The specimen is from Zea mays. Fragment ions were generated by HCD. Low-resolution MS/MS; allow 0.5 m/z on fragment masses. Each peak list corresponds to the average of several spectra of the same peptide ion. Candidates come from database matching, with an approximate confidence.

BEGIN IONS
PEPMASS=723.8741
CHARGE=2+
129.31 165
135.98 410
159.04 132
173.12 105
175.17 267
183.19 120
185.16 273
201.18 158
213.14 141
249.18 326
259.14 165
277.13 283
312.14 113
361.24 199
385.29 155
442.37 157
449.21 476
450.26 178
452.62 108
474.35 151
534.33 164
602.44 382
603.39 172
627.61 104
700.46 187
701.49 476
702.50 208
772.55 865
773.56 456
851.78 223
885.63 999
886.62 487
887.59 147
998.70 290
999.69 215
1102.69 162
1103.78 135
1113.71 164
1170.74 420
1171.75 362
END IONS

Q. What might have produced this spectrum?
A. M(ox)EGDILAVQIWR
Confidence: very strong, 99%

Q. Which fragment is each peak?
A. imm W at 159.04 | y1+ at 175.17 | a2+ at 249.18 | b2-H2O+ at 259.14 | b2+ at 277.13 | y2+ at 361.24 | b4+ at 449.21 | b4+ isotope at 450.26 | y3+ at 474.35 | a5+ at 534.33 | y4+ at 602.44 | y4+ isotope at 603.39 | y5+ at 701.49 | y5+ isotope at 702.50 | y6+ at 772.55 | y6+ isotope at 773.56 | y7+ at 885.63 | y7+ isotope at 886.62 | y8+ at 998.70 | y8+ isotope at 999.69 | y9+ at 1113.71 | y10+ at 1170.74 | y10+ isotope at 1171.75